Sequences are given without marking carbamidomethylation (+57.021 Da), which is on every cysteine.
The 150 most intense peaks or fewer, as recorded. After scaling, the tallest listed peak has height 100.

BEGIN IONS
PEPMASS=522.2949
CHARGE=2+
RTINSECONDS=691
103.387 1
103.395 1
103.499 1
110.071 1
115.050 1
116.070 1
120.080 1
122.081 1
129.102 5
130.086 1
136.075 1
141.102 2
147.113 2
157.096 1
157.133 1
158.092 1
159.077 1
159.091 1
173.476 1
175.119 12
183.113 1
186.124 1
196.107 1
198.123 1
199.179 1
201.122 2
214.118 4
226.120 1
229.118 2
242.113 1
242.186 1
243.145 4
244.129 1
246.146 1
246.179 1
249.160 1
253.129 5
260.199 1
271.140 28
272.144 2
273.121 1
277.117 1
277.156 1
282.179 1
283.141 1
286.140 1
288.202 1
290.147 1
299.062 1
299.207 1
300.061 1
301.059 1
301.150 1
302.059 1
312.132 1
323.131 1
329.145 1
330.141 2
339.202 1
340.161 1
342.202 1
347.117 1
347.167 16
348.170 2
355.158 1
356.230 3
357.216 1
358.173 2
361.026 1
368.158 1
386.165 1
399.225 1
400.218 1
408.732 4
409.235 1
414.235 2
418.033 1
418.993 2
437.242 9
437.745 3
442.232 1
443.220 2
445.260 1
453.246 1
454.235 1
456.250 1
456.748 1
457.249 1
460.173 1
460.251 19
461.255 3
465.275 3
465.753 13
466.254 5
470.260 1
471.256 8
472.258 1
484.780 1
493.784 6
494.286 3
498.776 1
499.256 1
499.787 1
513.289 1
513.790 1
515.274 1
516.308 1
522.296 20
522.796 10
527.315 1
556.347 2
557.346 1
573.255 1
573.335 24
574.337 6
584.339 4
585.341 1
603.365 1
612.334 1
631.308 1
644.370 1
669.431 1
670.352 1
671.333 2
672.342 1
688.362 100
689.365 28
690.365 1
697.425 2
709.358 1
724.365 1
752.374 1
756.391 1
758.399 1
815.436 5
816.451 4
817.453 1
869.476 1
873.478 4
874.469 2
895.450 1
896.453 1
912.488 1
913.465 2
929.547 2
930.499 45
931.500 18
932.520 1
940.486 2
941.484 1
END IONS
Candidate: IK(gg)DILGDR (confidence 0.99)
Modified residues: a diglycine remnant of ubiquitin on K2 | Monoisotopic mass: 1042.5771 Da | Precursor mass error: -1.8 ppm | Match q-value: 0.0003 | Neutral mass: 1042.575 Da | Stretches of unproven order: none
Peak annotations: 158.092 y(1)-NH3+, 175.119 y(1)+, 201.122 DI-CO internal, 229.118 DI internal, 273.121 y(2)-NH3+, 286.140 LGD internal, 290.147 y(2)+, 330.141 y(3)-NH3+, 339.202 b(2)-NH3+, 342.202 DIL internal, 347.167 y(3)+, 348.170 y(3)+ M+1, 356.230 b(2)+, 358.173 K(gg)D internal, 399.225 DILG internal, 443.220 y(4)-NH3+, 453.246 b(3)-H2O+, 456.748 y(7)-H2O++, 460.251 y(4)+, 461.255 y(4)+ M+1, 465.753 y(7)++, 466.254 y(7)++ M+1, 471.256 b(3)+, 472.258 b(3)+ M+1, 513.289 p-H2O++, 513.790 p-H2O++ M+1, 522.296 p++, 522.796 p++ M+1, 556.347 a(4)+, 557.346 a(4)+ M+1, 573.335 y(5)+, 574.337 y(5)+ M+1, 584.339 b(4)+, 585.341 b(4)+ M+1, 669.431 a(5)+, 670.352 y(6)-H2O+, 671.333 y(6)-NH3+, 672.342 y(6)-NH3+ M+1, 688.362 y(6)+, 689.365 y(6)+ M+1, 690.365 y(6)+ M+2, 697.425 b(5)+, 869.476 b(7)+, 912.488 y(7)-H2O+, 913.465 y(7)-NH3+, 930.499 y(7)+, 931.500 y(7)+ M+1

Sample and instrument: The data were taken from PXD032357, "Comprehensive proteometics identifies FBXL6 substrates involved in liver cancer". The sample derives from Mus musculus. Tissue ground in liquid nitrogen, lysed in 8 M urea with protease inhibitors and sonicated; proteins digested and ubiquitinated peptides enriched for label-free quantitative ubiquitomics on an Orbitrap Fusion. The sample: material: liver tissue; health: tumour-adjacent tissue. The peptides come from proteins digested with trypsin. Instrument: Orbitrap Fusion; fragmentation: HCD.